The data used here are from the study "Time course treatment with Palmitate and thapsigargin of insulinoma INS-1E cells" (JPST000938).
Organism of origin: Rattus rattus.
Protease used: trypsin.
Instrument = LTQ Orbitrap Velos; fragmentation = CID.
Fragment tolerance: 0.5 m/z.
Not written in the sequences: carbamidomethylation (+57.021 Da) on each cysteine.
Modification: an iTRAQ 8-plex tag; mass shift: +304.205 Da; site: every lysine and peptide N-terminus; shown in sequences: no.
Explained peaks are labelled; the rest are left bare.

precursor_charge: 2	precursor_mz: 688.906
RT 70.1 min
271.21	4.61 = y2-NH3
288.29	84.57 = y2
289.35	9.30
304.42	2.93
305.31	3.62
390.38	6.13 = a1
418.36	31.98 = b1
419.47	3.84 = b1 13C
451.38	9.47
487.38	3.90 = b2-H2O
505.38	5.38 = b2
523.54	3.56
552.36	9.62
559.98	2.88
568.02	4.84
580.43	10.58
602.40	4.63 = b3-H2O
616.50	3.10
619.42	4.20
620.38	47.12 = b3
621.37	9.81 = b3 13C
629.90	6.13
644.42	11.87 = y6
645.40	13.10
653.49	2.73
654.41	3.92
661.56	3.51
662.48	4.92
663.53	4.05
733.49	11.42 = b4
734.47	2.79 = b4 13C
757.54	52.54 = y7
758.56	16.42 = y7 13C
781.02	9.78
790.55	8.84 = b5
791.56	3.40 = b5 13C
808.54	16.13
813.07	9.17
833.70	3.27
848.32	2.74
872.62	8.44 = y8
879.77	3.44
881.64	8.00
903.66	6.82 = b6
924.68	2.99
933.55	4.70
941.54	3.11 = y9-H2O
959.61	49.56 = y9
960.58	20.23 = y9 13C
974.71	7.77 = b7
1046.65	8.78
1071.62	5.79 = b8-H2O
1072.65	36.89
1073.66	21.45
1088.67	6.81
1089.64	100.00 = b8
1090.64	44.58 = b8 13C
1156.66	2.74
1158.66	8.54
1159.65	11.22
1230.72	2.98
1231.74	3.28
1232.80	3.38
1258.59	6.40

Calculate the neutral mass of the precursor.
Computed: 1375.797 Da. Method: (m/z − 1.00728) × 2.

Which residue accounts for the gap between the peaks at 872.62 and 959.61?
The two peaks differ by 86.99; this matches serine (S), residue mass 87.03.

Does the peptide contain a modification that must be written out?
No, none.

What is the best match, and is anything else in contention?
1) ISDIGLADLR | 99%

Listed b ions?
b1, b2, b3, b4, b5, b6, b7 and b8.

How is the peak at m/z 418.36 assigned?
m/z 418.36 represents b1, namely the first residue (I), charge 1+.

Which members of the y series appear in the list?
y2, y6, y7, y8 and y9.